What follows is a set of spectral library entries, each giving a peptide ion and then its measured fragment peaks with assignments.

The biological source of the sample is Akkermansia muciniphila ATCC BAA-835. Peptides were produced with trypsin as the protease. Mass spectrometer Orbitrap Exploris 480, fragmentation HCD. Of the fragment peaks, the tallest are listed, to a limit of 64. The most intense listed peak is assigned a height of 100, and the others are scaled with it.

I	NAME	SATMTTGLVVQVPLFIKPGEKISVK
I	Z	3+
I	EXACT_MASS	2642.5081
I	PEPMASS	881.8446
  ProductMz  norm. int.         ion
    129.102          17      y1-H2O
    131.081          11          a2
    136.076           9
    159.076          14          b2
    205.100          10 internal TM-CO
    207.113          13
    228.134          21 internal VQ
    233.095          10 internal TM
    235.108          16
    242.114          29      b3-H2O
    260.124          49          b3
    270.180           8 internal GLV
    272.160           7 internal TGL
    297.156           8
    316.131           8
    327.203          25 internal VVQ
    333.214           8          y3
    345.682           8
    358.212           7 internal PLF
    373.154          16      b4-H2O
    391.161           7          b4
    456.188           7
    472.279           8
    474.199          12      b5-H2O
    492.206           8
    497.309           9
    557.236          10
    575.243           7
    596.376           7
    598.356           7
    614.255           7
    632.264           7      b7-H2O
    679.690          14
    680.024          21
    690.357          63
    697.424           9
    728.452          54       y13++
    745.355          10      b8-H2O
    777.986          19       y14++
    789.428          10
    833.505          11   y15-NH3++
    842.014          16       y15++
    844.422           7      b9-H2O
    857.511          46          y8
    877.456           8
    891.550          48       y16++
    941.085          40       y17++
    985.609          20          y9
    989.012          13
    989.509          20
    997.625          12       y18++
   1026.138          38       y19++
   1063.041           9
   1076.675          33
   1077.159          44
   1098.699          11         y10
   1127.193          34       y21++
   1155.589           9
   1192.701           8       y22++
   1245.747           8         y11
   1287.670           7
   1309.788           8
   1455.896         100         y13
   1554.971          10         y14
How sure: high

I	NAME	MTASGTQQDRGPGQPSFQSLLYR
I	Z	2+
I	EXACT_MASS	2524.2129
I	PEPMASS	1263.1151
  ProductMz  norm. int.         ion
    112.087           2  imm. R-NH3
    139.393           3
    139.406           2
    140.337          18
    140.352          40
    140.383           4
    140.392          36
    140.408          77
    140.448          17
    140.464          39
    156.994           3
    157.013           2
    157.085           2
    157.281           2
    175.119          29          y1
    321.156           3      y2-NH3
    338.183           5          y2
    434.242           3      y3-NH3
    451.265           4          y3
    564.355           4          y4
    651.383           4          y5
    779.430           3          y6
    795.407           2
    803.233           3
    803.428         100       y14++
    803.623           3
    860.943           3       y15++
    920.383           5          b9
    924.971           2       y16++
    926.514           3          y7
   1029.472           2   b20-NH3++
   1041.032           9
   1068.533           3
   1076.479          12         b10
   1093.580           5      y9-NH3
   1094.551           4
   1110.592          21          y9
   1112.532           3
   1133.499           5         b11
   1134.482           3
   1147.581           3
   1223.584           3
   1224.104           3
   1232.103           4
   1232.597           7
   1233.119           6
   1238.621           2
   1239.621           4
   1241.099          20
   1241.607          37
   1245.611           9
   1246.586           7
   1248.112           6
   1254.120          33 precursor-H2O++
   1254.615          88 precursor-NH3++
   1256.088          10
   1264.915           7
   1287.586           3         b13
   1392.725           8         y12
   1415.636          14         b14
   1449.758          13         y13
   1605.868           4         y14
   1803.523           5
   2352.139           3
How sure: high